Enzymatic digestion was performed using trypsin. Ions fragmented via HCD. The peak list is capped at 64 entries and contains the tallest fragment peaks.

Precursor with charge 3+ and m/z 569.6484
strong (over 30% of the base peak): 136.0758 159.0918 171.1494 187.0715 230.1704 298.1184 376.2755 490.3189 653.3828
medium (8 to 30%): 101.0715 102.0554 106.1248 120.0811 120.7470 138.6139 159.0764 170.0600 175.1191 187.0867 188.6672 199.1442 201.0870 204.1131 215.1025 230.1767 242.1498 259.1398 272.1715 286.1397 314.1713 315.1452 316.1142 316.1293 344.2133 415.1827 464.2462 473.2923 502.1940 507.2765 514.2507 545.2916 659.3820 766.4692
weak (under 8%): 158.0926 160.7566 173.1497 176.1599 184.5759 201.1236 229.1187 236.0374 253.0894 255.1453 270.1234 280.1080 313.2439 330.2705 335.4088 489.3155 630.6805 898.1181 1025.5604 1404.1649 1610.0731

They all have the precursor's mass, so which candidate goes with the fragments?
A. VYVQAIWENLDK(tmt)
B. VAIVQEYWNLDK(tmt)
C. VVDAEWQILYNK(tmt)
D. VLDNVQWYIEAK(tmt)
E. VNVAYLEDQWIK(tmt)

Answer C: VVDAEWQILYNK(tmt). Matched b and y fragment ions: 1 for A, 1 for B, 7 for C, 1 for D and 1 for E.

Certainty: very high, 99%
Matched peaks: imm. Q = 101.0715, imm. E = 102.0554, imm. Y = 136.0758, imm. W = 159.0918, a2 = 171.1494, b2 = 199.1442, whole tag = 230.1704, VDA internal = 286.1397, b3 = 314.1713, DAE internal = 316.1142, y1 = 376.2755, VDAE internal = 415.1827, y2-NH3 = 473.2923, y2 = 490.3189, DAEW internal = 502.1940, b5 = 514.2507, y3 = 653.3828, y4 = 766.4692